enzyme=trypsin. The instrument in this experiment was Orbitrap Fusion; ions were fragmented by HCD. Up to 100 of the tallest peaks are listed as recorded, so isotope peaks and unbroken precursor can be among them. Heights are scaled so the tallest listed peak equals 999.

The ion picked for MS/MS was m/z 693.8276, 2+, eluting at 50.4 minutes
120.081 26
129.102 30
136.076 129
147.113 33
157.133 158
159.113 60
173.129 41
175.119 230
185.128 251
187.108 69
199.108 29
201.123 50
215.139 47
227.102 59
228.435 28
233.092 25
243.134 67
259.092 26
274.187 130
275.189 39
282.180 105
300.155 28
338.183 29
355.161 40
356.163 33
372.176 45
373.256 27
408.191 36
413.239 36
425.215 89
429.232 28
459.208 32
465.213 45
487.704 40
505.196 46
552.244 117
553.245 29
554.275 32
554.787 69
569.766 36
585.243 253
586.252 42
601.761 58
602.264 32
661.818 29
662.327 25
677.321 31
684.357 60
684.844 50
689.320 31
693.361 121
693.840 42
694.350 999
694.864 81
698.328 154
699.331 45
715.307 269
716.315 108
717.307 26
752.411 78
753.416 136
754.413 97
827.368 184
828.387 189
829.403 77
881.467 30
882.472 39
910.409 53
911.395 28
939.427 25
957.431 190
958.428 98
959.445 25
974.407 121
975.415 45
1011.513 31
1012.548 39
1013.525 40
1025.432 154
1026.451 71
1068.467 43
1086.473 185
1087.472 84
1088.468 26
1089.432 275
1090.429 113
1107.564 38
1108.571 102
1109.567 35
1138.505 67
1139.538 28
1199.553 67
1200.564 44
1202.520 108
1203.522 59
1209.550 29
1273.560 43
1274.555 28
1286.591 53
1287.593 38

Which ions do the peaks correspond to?
1089.432 (y8), 585.243 (y4), 185.128 (b2), 175.119 (y1), 827.368 (y6), 157.133 (a2), 1025.432 (y8-CH4SO), 698.328 (y5), 136.076 (Y immonium), 974.407 (y7), 1090.429 (y8 isotope), 1202.520 (y9), 425.215 (y3), 1203.522 (y9 isotope), 601.761 (y9++), 910.409 (y7-CH4SO), 505.196 (int(LDM[Oxidation]E)), 975.415 (y7 isotope), 699.331 (y5 isotope), 1273.560 (y10), 586.252 (y4 isotope), 487.704 (y7++), 413.239 (b4), 408.191 (y3-NH3), 569.766 (y9-CH4SO++), 602.264 (y9++ isotope), 689.320 (b6), 338.183 (y2), 1209.550 (y10-CH4SO), 1274.555 (y10 isotope), 300.155 (int(ALD))

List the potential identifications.
LALDM[Oxidation]EIC[Carbamidomethyl]SYR
Reliability: 90%

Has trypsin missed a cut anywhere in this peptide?
The peptide contains none.